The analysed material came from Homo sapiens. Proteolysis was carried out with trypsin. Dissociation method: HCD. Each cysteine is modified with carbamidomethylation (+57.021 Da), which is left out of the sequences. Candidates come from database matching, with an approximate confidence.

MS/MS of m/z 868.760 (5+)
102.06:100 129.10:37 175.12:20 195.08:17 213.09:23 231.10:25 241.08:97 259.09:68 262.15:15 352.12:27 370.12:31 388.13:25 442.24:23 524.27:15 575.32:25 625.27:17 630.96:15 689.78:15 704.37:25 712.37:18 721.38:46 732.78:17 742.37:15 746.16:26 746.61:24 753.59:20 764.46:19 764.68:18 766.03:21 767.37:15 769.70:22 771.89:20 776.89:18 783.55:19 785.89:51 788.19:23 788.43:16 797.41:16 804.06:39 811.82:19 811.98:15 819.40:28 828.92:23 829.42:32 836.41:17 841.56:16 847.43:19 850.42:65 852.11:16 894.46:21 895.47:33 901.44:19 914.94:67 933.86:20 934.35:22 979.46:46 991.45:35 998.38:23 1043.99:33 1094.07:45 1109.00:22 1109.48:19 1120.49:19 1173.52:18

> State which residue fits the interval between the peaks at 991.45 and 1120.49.
A gap of 129.04 fits glutamate (E), residue mass 129.04.

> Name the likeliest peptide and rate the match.
VRADRNLKTEEEEEEEEEEEEDDEEEEGDDEGQKSR - firm, 99%

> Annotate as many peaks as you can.
102.06 immonium E; 914.94 b_15^2+; 850.42 b_14^2+; 785.89 b_13^2+; 721.38 b_12^2+; 979.46 b_16^2+; 991.45 y_9; 1043.99 b_17^2+; 370.12 int(EEE-H2O); 819.40 y_7; 575.32 y_5; 388.13 int(EEE); 704.37 y_6; 442.24 b_4; 998.38 y_17^2+; 175.12 y_1; 933.86 y_16^2+; 811.82 y_14^2+; 1120.49 y_10; 712.37 b_12-H2O^2+; 776.89 b_13-H2O^2+; 625.27 y_11^2+; 524.27 b_13^3+; 689.78 y_12^2+; 262.15 y_2

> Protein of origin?
Apoptotic chromatin condensation inducer in the nucleus (ACIN1, Q9UKV3), residues 261 to 296.

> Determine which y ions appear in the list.
y1, y2, y5, y6, y7, y9, y10, y11, y12, y14, y16 and y17.

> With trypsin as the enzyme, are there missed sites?
Yes; the enzyme missed 4, after R2, R5, K8 and K34.

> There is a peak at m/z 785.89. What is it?
Peak at m/z 785.89, assigned b_13^2+: the first 13 residues (VRADRNLKTEEEE), charge 2+.